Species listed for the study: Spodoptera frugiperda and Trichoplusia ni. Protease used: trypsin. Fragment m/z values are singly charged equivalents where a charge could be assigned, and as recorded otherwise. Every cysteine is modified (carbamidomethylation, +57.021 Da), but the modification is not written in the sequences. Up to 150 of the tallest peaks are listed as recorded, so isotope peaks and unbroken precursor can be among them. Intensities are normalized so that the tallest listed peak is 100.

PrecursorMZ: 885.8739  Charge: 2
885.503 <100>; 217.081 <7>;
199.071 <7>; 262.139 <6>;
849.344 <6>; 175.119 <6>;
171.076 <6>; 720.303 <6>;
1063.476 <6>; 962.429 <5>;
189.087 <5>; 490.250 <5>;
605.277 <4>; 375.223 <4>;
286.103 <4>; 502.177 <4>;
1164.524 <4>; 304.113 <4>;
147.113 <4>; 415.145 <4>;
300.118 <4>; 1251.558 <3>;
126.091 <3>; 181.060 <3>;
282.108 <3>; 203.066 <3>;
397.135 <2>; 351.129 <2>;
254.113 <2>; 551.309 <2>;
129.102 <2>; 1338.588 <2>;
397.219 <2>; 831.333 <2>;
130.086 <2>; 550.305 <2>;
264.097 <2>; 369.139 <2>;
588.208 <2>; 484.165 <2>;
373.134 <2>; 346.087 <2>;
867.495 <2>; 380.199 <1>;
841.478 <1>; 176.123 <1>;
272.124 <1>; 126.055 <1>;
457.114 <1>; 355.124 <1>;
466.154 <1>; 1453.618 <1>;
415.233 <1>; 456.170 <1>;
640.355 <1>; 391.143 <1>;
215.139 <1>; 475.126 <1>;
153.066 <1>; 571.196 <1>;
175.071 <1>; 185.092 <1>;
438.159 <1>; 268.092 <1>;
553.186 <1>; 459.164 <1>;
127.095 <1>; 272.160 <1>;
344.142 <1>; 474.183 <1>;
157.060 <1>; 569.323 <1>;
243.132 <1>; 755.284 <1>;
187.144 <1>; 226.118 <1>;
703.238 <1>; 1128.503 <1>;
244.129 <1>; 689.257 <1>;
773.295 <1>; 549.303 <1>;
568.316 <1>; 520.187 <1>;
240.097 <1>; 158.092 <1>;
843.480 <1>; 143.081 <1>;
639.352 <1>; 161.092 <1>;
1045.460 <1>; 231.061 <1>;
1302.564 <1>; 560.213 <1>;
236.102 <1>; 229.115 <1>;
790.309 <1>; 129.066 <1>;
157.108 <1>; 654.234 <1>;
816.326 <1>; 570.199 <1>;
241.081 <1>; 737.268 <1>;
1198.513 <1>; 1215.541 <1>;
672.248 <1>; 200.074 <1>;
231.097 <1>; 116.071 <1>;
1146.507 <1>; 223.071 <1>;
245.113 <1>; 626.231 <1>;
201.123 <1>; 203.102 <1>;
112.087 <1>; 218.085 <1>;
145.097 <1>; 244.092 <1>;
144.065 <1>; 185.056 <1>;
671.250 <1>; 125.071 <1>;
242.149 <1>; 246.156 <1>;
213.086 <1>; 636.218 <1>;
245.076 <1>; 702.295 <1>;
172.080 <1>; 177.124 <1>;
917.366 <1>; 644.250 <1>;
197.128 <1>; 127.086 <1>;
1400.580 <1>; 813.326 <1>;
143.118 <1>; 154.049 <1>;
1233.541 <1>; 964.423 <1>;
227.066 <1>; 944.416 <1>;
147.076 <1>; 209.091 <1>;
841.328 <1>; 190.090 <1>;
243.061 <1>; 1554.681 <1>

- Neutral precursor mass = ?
  From (m/z − 1.00728) × 2 we get 1769.733 Da.

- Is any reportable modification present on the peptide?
  No modifications to list.

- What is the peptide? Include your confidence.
  1) ESTDSSTTLEDDDLDK, probability 99%

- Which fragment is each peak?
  [(129.102, "y1-H2O"), (130.086, "y1-NH3"), (147.076, "int(SS-CO)"), (147.113, "y1"), (157.060, "int(SS-H2O)"), (175.071, "int(SS)"), (185.056, "int(DS-H2O)"), (185.092, "int(TT-H2O)"), (187.144, "int(TL-CO)"), (189.087, "a2"), (190.090, "a2 isotope"), (197.128, "int(TL-H2O)"), (199.071, "b2-H2O"), (200.074, "b2-H2O isotope"), (203.066, "int(DS)"), (203.102, "int(TT)"), (215.139, "int(TL)"), (217.081, "b2"), (218.085, "b2 isotope"), (227.066, "int(ED-H2O)"), (231.061, "int(DD)"), (243.132, "int(LE)"), (244.129, "y2-H2O"), (245.076, "int(ED)"), (245.113, "y2-NH3"), (262.139, "y2"), (286.103, "int(STD-H2O)"), (300.118, "b3-H2O"), (304.113, "int(STD)"), (344.142, "int(DDL)"), (346.087, "int(DDD)"), (375.223, "y3"), (391.143, "int(STDS)"), (415.145, "b4-H2O"), (475.126, "int(EDDD)"), (490.250, "y4"), (502.177, "b5-H2O"), (520.187, "b5"), (605.277, "y5"), (702.295, "y6-H2O"), (720.303, "y6"), (831.333, "y7-H2O"), (849.344, "y7"), (944.416, "y8-H2O"), (962.429, "y8"), (1045.460, "y9-H2O"), (1063.476, "y9"), (1146.507, "y10-H2O"), (1164.524, "y10"), (1233.541, "y11-H2O"), (1251.558, "y11"), (1338.588, "y12"), (1453.618, "y13")]

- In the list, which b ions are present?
  b2 and b5.

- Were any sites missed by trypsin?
  Count: 0.

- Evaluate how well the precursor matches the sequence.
  Computed m/z 885.8736, giving +0.3 ppm error.